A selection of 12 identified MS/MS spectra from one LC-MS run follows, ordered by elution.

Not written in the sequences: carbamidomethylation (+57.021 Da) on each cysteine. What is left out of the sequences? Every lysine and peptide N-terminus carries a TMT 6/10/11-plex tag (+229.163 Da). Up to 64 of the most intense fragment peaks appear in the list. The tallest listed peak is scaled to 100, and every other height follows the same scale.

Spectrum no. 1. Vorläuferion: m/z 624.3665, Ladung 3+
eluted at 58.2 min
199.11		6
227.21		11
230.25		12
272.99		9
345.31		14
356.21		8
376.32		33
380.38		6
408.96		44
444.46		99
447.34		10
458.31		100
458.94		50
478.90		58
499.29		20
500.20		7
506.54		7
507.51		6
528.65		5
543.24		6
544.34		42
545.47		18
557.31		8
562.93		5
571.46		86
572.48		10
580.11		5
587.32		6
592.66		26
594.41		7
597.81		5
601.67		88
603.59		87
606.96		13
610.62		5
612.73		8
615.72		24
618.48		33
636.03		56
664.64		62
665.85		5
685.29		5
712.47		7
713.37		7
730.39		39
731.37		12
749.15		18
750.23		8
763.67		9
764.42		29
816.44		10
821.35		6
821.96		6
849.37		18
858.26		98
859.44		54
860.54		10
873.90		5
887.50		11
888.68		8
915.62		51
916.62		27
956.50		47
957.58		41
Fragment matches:
y1: 376.32
y2: 447.34
y3: 544.34
y5: 730.39
y7: 956.50
y7^2: 478.90
y11^2: 764.42
b1: 345.31
b3^2: 380.38
b4: 816.44
b4^2: 408.96
b5: 915.62
b5^2: 458.31
b7^2: 571.46
b8^2: 636.03
b9^2: 664.64
y5-H2O: 712.47
p-H2O^3: 618.48
y3 13C: 545.47
y5 13C: 731.37
b5 13C: 916.62
Leading candidate: DKGGVPEEGPAK
ID confidence: very high, 99%
Modified residues: only the fixed ones | Molecular formula: C74[13C]12H142N17[15N]3O25

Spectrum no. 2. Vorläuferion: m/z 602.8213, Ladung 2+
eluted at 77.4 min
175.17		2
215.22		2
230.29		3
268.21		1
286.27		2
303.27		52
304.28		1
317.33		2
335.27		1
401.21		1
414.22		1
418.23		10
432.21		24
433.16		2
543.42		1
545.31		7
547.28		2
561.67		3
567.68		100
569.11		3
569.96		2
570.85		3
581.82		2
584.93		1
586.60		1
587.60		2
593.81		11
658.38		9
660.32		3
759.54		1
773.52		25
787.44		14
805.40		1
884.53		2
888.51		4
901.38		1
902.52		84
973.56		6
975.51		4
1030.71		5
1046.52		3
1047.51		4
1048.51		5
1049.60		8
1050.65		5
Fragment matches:
y1: 175.17
y3: 303.27
y4: 418.23
y6: 660.32
y7: 773.52
y8: 888.51
b1: 317.33
b2: 432.21
b3: 545.31
b4: 658.38
b5: 787.44
b6: 902.52
b7: 973.56
b8: 1030.71
y2-NH3: 215.22
y3-NH3: 286.27
b2-H2O: 414.22
b6-H2O: 884.53
p-H2O^2: 593.81
b2 13C: 433.16
Leading candidate: SDLLEDAGR
ID confidence: very high, 99%
Modified residues: only the fixed ones | Molecular formula: C47[13C]4H86N13[15N]O19

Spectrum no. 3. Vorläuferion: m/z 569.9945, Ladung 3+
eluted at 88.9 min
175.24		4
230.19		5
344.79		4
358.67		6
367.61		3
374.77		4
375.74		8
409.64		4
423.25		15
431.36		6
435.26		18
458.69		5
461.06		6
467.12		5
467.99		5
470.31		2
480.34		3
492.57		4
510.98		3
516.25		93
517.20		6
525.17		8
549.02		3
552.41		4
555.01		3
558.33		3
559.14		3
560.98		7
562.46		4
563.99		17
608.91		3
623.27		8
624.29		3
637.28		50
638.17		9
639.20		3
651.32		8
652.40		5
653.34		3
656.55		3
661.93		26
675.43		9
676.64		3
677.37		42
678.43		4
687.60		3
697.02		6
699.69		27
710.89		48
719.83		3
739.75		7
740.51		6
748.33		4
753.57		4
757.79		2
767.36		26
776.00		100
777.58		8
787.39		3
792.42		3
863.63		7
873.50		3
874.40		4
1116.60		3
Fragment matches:
y1: 175.24
y3: 435.26
y5: 677.37
y6: 792.42
y9^2: 675.43
b5^2: 516.25
b7^2: 637.28
b8^2: 710.89
b9^2: 767.36
b3^2 or y7-H2O^2: 423.25
y5 13C: 678.43
Leading candidate: EKEADLEFLR
ID confidence: very high, 99%
Modified residues: only the fixed ones | Molecular formula: C71[13C]8H128N16[15N]2O23

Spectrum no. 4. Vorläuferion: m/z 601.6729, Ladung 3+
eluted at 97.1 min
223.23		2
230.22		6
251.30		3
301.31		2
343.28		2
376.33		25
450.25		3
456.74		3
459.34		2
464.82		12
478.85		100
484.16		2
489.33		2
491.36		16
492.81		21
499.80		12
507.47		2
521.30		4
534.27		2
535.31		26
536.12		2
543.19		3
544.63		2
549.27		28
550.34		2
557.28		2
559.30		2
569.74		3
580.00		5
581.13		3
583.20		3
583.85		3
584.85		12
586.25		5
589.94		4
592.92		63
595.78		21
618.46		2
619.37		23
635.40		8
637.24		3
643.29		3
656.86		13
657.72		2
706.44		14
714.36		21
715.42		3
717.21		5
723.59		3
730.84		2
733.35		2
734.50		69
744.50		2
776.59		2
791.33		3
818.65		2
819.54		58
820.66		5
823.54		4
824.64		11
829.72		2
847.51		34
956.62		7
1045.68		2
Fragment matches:
y1: 376.33
y2: 491.36
y3: 619.37
y4: 734.50
y5: 847.51
y6^2: 492.81
y7^2: 549.27
y8^2: 584.85
y10^2: 730.84
b1: 343.28
b3: 635.40
b4: 706.44
b5: 819.54
b6: 956.62
b6^2: 478.85
b7^2: 535.31
b8^2: 592.92
b9^2: 656.86
b10^2: 714.36
p-H2O^3: 595.78
b5 13C: 820.66
Leading candidate: LYEALHIDQDK
ID confidence: very high, 99%
Modified residues: only the fixed ones | Molecular formula: C76[13C]8H133N17[15N]2O24

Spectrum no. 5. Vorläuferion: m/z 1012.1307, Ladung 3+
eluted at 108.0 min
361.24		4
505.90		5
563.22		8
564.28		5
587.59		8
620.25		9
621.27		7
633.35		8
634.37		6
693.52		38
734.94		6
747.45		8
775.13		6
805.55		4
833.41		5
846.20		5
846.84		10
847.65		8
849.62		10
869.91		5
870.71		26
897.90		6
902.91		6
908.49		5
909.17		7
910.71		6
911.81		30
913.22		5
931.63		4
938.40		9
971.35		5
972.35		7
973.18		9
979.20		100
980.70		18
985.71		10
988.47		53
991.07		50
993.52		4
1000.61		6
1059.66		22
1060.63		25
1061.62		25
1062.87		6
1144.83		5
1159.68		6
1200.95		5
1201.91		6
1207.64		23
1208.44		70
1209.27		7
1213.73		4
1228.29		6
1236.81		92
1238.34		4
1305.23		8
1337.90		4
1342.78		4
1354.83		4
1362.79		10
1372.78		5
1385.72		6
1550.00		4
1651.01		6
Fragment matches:
y8: 980.70
y13^2: 775.13
y16^2: 931.63
b4^2: 361.24
b6^2: 505.90
b9: 1385.72
b9^2: 693.52
b12^2: 849.62
b13^2: 897.90
b14^2: 971.35
y6-NH3: 747.45
b6-NH3: 993.52
Leading candidate: GRYDCEYPDTPNPFISEEELAM(ox)R
ID confidence: high, 90%
Modified residues: oxidation on M22 | Molecular formula: C128[13C]4H197N32[15N]O45S2

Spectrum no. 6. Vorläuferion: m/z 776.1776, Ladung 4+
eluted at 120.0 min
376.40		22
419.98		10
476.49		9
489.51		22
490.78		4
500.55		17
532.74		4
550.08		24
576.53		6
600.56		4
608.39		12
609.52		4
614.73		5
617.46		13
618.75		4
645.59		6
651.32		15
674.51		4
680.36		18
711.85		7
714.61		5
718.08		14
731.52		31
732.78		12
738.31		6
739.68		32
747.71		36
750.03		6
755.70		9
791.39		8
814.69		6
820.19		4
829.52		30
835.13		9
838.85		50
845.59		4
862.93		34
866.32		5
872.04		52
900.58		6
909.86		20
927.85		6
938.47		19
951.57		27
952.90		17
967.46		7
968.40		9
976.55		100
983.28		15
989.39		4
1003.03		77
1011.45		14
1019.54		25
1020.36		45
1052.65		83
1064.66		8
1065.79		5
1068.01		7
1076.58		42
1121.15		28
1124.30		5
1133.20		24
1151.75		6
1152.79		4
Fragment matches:
y1: 376.40
y2: 489.51
y3: 617.46
y4: 731.52
y5: 862.93
y6^2: 500.55
y7^2: 550.08
y11^2: 814.69
y13^2: 927.85
y14^3: 651.32
y15^2: 1019.54
y15^3: 680.36
y16^2: 1076.58
y16^3: 718.08
y17^3: 755.70
b3: 608.39
b4: 739.68
b5^2: 419.98
b6: 951.57
b7: 1064.66
b8: 1151.75
b11^2: 738.31
b14^2: 938.47
b15^2: 1003.03
b17^3: 747.71
b19^3: 829.52
b21^3: 909.86
y3-NH3: 600.56
y4-NH3: 714.61
y5-NH3: 845.59
b2-H2O or b6^2: 476.49
b3 13C: 609.52
b7 13C: 1065.79
b8 13C: 1152.79
Leading candidate: TYNMVIISPILERDEVHMNQIK
ID confidence: very high, 99%
Modified residues: only the fixed ones | Molecular formula: C132[13C]8H231N33[15N]2O39S2

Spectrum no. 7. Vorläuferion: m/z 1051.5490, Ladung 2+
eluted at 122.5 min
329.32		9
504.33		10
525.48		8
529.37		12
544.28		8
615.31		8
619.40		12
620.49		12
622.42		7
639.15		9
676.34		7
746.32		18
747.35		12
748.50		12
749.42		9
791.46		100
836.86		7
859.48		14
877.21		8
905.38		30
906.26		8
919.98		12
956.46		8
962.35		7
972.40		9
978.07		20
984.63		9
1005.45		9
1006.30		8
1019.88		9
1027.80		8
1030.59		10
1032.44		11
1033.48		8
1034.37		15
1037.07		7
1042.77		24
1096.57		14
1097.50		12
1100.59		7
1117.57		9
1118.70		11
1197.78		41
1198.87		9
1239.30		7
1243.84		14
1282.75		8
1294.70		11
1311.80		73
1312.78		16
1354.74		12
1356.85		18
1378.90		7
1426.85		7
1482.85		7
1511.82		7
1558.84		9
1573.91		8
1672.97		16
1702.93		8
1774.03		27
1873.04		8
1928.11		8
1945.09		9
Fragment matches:
y5: 544.28
y6: 615.31
y7: 746.32
y8: 859.48
y9: 972.40
y10: 1100.59
y11: 1197.78
y12: 1311.80
y13: 1426.85
y14: 1573.91
y15: 1702.93
y16: 1774.03
b1: 329.32
b3: 529.37
b4: 676.34
b5: 791.46
b6: 905.38
b9: 1243.84
b10: 1356.85
b12: 1558.84
b13: 1672.97
b16: 1928.11
y12-NH3: 1294.70
b7-H2O: 984.63
p-H2O^2: 1042.77
b6 13C: 906.26
y11 13C: 1198.87
y12 13C: 1312.78
Leading candidate: VAEFDNPQLLMANPASR
ID confidence: very high, 99%
Modified residues: only the fixed ones | Molecular formula: C89[13C]4H149N24[15N]O28S

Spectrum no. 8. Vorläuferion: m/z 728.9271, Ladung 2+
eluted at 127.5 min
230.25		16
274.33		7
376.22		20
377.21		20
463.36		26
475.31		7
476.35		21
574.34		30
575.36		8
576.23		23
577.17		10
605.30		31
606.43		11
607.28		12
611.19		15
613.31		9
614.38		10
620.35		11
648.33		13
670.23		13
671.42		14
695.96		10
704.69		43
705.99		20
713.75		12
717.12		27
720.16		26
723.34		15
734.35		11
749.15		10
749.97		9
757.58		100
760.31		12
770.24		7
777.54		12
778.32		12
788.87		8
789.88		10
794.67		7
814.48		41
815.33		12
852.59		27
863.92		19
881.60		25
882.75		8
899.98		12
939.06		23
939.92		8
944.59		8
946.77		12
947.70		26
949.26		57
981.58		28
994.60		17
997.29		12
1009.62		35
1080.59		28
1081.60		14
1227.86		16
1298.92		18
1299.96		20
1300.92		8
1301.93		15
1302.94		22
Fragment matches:
y1: 376.22
y2: 463.36
y3: 576.23
y4: 723.34
y5: 852.59
y6: 981.58
y7: 1080.59
b2: 476.35
b3: 605.30
b4: 734.35
b5: 881.60
b6: 994.60
p-H2O^2: 720.16
y3 13C: 577.17
b3 13C: 606.43
b5 13C: 882.75
Leading candidate: FVEEFLSK
ID confidence: very high, 99%
Modified residues: only the fixed ones | Molecular formula: C64[13C]8H111N11[15N]2O18

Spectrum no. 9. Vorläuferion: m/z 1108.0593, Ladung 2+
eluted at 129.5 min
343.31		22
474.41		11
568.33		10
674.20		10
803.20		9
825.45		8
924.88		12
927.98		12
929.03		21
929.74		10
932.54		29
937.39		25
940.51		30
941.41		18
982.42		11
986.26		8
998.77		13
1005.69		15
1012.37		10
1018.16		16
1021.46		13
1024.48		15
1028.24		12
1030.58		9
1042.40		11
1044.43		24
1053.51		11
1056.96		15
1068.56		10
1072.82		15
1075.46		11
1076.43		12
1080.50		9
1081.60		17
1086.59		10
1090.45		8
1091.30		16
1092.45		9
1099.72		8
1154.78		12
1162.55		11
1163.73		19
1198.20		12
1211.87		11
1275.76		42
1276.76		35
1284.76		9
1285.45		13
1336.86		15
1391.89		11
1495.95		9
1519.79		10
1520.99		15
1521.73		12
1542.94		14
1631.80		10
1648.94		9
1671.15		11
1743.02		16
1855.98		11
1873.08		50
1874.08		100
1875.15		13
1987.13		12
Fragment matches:
y3: 474.41
y5: 674.20
y7: 932.54
y9: 1162.55
y10: 1275.76
y12: 1519.79
y15: 1873.08
b1: 343.31
b3: 568.33
b5: 825.45
b6: 940.51
b7: 1053.51
b8: 1154.78
y15-NH3: 1855.98
b6 13C: 941.41
y10 13C: 1276.76
Leading candidate: LPQQEDLTEEEEAWLR
ID confidence: very high, 99%
Modified residues: only the fixed ones | Molecular formula: C94[13C]4H152N23[15N]O34

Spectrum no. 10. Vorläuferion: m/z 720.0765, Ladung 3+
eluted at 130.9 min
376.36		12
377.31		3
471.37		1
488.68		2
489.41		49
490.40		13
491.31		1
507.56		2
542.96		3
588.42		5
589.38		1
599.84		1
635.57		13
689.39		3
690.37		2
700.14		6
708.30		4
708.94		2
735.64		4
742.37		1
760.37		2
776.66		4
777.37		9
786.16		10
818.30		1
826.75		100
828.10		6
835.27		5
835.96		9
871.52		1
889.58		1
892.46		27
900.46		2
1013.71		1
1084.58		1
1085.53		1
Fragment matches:
y1: 376.36
y2: 489.41
y3: 588.42
y4: 689.39
y5: 760.37
b8: 1084.58
b8^2: 542.96
b10^2: 635.57
b12^2: 735.64
b13^2: 786.16
b15^2: 892.46
b14-H2O^2: 826.75
b13-H2O^2 or b13-NH3^2: 777.37
y1 13C: 377.31
y2 13C: 490.40
y3 13C: 589.38
y4 13C: 690.37
b8 13C: 1085.53
Leading candidate: DQLNAELANAEATVLK
ID confidence: very high, 99%
Modified residues: only the fixed ones | Molecular formula: C88[13C]8H162N22[15N]2O31

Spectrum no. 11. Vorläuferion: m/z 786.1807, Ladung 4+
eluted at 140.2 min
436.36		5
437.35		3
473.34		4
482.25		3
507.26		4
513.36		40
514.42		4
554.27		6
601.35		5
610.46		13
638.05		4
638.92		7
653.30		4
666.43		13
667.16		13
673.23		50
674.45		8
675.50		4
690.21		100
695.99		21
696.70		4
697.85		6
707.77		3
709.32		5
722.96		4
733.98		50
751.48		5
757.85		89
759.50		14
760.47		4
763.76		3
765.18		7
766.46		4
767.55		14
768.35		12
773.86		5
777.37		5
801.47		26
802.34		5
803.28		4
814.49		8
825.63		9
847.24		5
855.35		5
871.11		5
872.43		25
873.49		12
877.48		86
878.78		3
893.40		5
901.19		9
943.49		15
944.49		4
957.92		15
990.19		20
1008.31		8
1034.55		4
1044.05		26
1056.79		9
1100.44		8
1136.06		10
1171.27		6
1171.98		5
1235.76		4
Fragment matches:
y4: 513.36
y5: 673.23
y6: 801.47
y7: 872.43
y8: 943.49
b13^2: 901.19
b14^2: 957.92
b15^2: 1008.31
b16^2: 1044.05
b17^2: 1100.44
b18^2: 1136.06
b19^2: 1171.27
y4 13C: 514.42
y6 13C: 802.34
y7 13C: 873.49
y8 13C: 944.49
Leading candidate: MDGGEMLLQKPAALTALAAQCPQLR
ID confidence: high, 90%
Modified residues: only the fixed ones | Molecular formula: C130[13C]8H235N35[15N]2O39S3

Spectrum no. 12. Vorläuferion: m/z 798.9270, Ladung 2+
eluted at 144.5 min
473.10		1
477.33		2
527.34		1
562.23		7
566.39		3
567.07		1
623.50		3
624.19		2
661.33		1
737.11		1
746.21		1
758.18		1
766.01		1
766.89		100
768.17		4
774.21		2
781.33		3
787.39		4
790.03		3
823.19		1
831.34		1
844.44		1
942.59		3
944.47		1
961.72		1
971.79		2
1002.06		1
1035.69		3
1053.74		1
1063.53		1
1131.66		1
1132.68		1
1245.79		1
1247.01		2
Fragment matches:
y6: 766.89
y9: 1035.69
b3: 562.23
p-H2O^2: 790.03
Leading candidate: GCDVLGLFM(ox)ALR
ID confidence: high, 90%
Modified residues: oxidation on M9 | Molecular formula: C67[13C]4H118N17[15N]O19S2

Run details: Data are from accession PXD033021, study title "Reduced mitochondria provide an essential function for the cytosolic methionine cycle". The sample comes from Paratrimastix pyriformis. Sample details: material: cells; tmt channels: differential centrifugation subcellular fractions (LOPIT). Protease for the digest: trypsin. The measurements used Orbitrap Fusion as the mass spectrometer and CID for fragmentation. Fragments were measured at unit resolution, so match them within 0.5 m/z.